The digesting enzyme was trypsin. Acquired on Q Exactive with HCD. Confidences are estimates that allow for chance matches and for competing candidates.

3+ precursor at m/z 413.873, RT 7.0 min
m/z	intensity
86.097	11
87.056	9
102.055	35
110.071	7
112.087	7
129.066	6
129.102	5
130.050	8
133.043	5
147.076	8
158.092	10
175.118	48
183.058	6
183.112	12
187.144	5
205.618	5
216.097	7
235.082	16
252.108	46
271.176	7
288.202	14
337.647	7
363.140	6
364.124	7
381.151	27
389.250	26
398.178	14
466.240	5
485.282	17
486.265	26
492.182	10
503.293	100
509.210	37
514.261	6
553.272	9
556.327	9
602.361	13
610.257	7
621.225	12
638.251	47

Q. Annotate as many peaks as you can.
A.
Imm-L/I 86.097
a1 87.056
Imm-E 102.055
Imm-H 110.071
Imm-R-NH3 112.087
y1-NH3 158.092
y1 175.118
int(NT) 216.097
b2-NH3 235.082
b2 252.108
y2-NH3 271.176
y2 288.202
b3-H2O 363.140
b3-NH3 364.124
b3 381.151
y3 389.250
y4-H2O 485.282
y4-NH3 486.265
b4-NH3 492.182
y4 503.293
b4 509.210
y5 602.361
a5 610.257
b5-NH3 621.225
b5 638.251

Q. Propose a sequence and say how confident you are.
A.
1) NHEQEVNTLR, probability 99%

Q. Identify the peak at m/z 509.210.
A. m/z 509.210, ion b4, the first 4 residues (NHEQ), charge 1+.

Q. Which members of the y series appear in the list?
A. y1, y2, y3, y4 and y5.